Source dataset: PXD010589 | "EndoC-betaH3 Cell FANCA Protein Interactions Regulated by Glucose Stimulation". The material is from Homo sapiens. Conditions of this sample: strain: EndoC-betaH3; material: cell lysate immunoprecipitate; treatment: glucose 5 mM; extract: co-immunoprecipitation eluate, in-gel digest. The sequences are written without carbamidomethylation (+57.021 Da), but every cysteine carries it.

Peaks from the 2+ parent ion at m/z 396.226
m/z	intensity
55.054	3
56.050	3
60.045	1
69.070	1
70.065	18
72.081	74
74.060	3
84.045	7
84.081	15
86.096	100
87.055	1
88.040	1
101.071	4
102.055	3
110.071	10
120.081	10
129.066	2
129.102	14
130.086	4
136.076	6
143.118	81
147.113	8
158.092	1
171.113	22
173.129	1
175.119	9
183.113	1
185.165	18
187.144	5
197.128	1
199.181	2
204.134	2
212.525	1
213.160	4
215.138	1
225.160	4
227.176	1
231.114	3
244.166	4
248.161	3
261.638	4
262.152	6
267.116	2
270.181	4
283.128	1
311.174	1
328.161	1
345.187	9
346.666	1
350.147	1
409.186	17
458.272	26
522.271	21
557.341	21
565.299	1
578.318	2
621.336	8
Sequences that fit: {"GLVLM[Oxidation]SR": "tentative", "AVVLM[Oxidation]SR": "speculative"}
Neutral mass: 790.437 Da
What each peak is (top candidate): 175.12 y1; 262.15 y2; 409.19 y3; 522.27 y4; 261.64 y4^2; 621.34 y5; 311.17 y5^2; 171.11 b2; 270.18 b3; 158.09 y1-NH3; 345.19 y3-CH4SO; 458.27 y4-CH4SO; 557.34 y5-CH4SO; 143.12 a2; 185.17 LV-CO internal; 213.16 LV internal; 60.05 imm. S; 72.08 imm. V; 86.10 imm. L/I